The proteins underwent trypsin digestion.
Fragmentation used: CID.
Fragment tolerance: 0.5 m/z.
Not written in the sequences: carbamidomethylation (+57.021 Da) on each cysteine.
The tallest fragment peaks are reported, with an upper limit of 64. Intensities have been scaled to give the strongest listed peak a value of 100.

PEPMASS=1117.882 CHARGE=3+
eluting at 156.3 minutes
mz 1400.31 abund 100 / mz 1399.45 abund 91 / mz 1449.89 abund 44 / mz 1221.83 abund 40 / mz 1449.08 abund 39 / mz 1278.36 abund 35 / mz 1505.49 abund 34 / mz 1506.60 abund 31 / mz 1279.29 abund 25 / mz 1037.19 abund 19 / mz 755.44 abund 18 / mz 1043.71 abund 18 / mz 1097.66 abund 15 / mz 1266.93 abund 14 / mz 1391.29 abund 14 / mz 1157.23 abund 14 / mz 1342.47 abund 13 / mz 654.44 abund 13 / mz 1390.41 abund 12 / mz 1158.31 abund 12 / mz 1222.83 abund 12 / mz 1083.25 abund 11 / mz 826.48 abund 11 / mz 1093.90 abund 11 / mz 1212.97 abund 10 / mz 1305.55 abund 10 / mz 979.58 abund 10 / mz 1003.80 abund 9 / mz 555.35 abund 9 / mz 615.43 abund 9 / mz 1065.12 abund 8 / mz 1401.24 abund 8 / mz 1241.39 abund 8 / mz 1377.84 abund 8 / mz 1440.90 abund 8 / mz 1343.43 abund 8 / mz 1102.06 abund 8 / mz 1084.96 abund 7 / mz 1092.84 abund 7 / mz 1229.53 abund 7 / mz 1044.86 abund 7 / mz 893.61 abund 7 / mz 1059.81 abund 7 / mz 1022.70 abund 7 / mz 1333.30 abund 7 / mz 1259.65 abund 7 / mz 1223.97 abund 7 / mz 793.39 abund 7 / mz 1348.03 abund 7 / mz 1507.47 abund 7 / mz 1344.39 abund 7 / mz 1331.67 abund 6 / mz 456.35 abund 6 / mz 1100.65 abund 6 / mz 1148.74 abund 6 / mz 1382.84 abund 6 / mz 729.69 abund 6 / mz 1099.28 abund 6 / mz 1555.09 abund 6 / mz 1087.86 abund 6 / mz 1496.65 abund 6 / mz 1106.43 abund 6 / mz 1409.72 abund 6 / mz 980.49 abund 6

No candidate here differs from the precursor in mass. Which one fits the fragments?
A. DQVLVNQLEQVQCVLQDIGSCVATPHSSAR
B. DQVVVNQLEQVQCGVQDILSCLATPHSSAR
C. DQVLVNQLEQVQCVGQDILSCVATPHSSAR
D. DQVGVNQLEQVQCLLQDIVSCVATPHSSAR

The answer is A, DQVLVNQLEQVQCVLQDIGSCVATPHSSAR. Count the b and y ions that match: 21 for A, 6 for B, 17 for C and 5 for D.

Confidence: 0.99
What each peak is: b4 = 456.35, b5 = 555.35, y12^2 = 615.43, y6 = 654.44, y7 = 755.44, y15^2 = 793.39, y8 = 826.48, b8-NH3 = 893.61, y18^2 = 979.58, b9-NH3 = 1022.70, y28^3 = 1037.19, y19^2 = 1043.71, y21^2 = 1157.23, y22^2 = 1221.83, y12 = 1229.53, b11 = 1266.93, y23^2 = 1278.36, y24-H2O^2 = 1333.30, y24^2 or y13 = 1342.47, b12-NH3 = 1377.84, y25-H2O^2 = 1390.41, y25^2 = 1399.45, y26^2 = 1449.08, y27^2 = 1505.49